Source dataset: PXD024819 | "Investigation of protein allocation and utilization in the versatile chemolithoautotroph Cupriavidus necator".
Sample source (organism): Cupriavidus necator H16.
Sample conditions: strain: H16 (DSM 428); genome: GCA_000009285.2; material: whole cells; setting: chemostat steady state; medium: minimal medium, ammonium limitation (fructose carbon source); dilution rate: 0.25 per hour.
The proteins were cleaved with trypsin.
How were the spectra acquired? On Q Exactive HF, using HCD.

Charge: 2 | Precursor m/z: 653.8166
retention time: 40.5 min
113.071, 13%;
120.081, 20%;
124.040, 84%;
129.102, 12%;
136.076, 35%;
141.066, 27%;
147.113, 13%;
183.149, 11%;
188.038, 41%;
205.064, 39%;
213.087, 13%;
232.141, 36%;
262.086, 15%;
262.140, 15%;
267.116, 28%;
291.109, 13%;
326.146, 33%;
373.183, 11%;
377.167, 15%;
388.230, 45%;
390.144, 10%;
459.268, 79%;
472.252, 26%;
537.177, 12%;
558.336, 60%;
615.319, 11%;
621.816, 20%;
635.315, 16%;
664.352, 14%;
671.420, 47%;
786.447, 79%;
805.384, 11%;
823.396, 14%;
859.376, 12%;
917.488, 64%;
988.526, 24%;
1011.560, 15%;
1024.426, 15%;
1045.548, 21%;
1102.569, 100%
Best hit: GM[+15.9949]GGAMDLVAGVGR, confident, 99%
Elemental formula: C52H91N17O18S2; Theoretical neutral mass: 1305.6169 Da; Bonds covered: 10 of 13; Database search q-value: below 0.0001; Source protein: CoA transferase subunit B (H16_A1332, Q0KBZ9); Neutral mass: 1305.619 Da
Labelled peaks:
y2	232.141
y4	388.230
y5	459.268
y6	558.336
y7	671.420
y8	786.447
y9	917.488
y10	988.526
y11	1045.548
y12	1102.569
b2	205.064
b3	262.086
b5	390.144
b2-CH4SO	141.066
b5-CH4SO	326.146
p-CH4SO²⁺	621.816